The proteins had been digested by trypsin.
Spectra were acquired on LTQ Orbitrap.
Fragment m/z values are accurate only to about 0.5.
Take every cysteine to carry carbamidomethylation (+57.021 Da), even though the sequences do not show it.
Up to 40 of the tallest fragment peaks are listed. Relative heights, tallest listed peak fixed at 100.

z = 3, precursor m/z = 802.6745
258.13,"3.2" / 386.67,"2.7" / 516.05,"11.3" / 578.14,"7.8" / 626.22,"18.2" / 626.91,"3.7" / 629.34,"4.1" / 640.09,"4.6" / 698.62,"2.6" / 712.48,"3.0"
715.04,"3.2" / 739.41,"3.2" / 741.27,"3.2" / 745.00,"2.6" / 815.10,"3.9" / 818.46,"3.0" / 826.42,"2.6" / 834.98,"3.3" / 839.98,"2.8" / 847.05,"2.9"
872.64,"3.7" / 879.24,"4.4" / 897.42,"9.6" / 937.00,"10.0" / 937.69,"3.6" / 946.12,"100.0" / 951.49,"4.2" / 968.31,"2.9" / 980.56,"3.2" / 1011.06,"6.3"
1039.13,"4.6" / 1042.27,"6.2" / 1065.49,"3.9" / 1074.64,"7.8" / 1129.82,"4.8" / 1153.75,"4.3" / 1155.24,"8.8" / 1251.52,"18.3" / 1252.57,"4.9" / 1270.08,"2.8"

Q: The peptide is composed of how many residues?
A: It contains 23 residues.

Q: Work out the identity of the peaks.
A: y5 at 629.34, y8 at 968.31, y11 at 1251.52, y11^2+ at 626.22, y18^2+ at 946.12, y20^2+ at 1039.13, y21^2+ at 1074.64, b5 at 516.05, b11 at 1042.27, b12 at 1155.24, b22^2+ at 1129.82, y15-98^2+ at 741.27, y18-18^2+ at 937.00, b16-18^2+ at 739.41

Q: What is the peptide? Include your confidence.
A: [-17.0265]-QFAGEPVDSGALPADGDS[+79.9663]PRLDE, 99%

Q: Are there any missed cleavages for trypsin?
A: Missed sites: 1, after R20.